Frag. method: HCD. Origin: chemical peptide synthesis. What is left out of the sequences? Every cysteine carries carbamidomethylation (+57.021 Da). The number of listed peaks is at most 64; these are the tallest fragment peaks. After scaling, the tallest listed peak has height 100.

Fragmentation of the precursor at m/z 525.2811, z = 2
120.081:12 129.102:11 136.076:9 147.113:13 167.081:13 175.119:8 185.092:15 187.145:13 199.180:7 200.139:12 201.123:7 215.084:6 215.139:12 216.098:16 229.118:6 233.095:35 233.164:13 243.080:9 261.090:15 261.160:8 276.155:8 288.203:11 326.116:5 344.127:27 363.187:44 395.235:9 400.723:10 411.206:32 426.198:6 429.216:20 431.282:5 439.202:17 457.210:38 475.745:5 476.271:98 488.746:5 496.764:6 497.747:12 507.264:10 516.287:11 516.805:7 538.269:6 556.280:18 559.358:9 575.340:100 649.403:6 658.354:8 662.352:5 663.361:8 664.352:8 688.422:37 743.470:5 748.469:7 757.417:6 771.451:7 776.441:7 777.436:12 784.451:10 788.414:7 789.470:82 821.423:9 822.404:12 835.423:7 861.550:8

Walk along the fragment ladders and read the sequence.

Precursor record: m/z 525.2811 | charge 2+ | neutral mass 1048.548 Da.

The y ions, taken from the C-terminus, build up from water plus a proton (19.018):
y1 147.113: +128.095 = K
y2 276.155: +129.042 = E
y3 363.187: +87.032 = S
y4 476.271: +113.084 = L/I
y5 575.340: +99.069 = V
y6 688.422: +113.082 = L/I
y7 789.470: +101.048 = T
From the final y ion to the whole peptide (MH+): 260.08 = a gap consistent with E + M

Reading, N- to C-terminus: <260.08>TLVLSEK (unresolved stretches are given as masses). L is written for L/I.

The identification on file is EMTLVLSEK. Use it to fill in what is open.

The gap of 260.08 is EM, calculated 260.083.
The whole peptide comes to 1048.547 Da, against 1048.548 measured.

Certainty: 0.99
Identified fragments: 147.113 (y1), 276.155 (y2), 363.187 (y3), 476.271 (y4), 575.340 (y5), 688.422 (y6), 789.470 (y7), 395.235 (y7^2), 261.090 (b2), 129.102 (y1-H2O), 243.080 (b2-H2O), 344.127 (b3-H2O), 457.210 (b4-H2O), 556.280 (b5-H2O), 233.095 (a2), 187.145 (TL-CO internal), 201.123 (LS internal), 215.139 (TL internal)